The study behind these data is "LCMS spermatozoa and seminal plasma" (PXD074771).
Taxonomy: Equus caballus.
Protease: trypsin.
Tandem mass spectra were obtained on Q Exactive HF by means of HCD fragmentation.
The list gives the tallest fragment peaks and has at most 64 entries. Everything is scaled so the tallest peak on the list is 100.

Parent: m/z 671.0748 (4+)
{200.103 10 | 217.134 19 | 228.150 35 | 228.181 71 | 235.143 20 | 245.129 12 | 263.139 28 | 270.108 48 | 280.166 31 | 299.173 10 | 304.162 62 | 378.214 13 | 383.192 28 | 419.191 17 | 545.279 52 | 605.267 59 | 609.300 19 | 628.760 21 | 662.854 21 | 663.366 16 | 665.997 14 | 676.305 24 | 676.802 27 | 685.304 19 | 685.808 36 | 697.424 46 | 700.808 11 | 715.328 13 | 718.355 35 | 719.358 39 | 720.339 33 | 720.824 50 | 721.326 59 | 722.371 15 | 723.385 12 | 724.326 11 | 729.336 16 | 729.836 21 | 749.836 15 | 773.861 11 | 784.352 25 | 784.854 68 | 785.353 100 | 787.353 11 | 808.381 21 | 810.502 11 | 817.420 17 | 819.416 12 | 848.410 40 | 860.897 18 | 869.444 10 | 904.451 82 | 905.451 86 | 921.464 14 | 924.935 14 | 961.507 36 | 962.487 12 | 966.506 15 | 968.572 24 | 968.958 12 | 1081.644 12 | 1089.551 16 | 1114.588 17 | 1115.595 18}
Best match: APYSC(cam)HVEHSSLAQPLSVLWDER (high)
PTMs: carbamidomethylation on C5 | Chemical formula: C118H177N33O37S | Explained intensity: 24% | Backbone bonds with an ion: 8 of 22 | Protein: Zinc-alpha-2-glycoprotein (AZGP1, A0A3Q2I8Y6) | Position in protein: 301-323 | Taxon: Equus caballus
Identified fragments:
ion	m/z
y7 13C	905.451
y7	904.451
y2	304.162
y4	605.267
y5	718.355
b14²⁺	784.352
y9 13C	1115.595
b4	419.191
y6	817.420
y9	1114.588
y15²⁺	869.444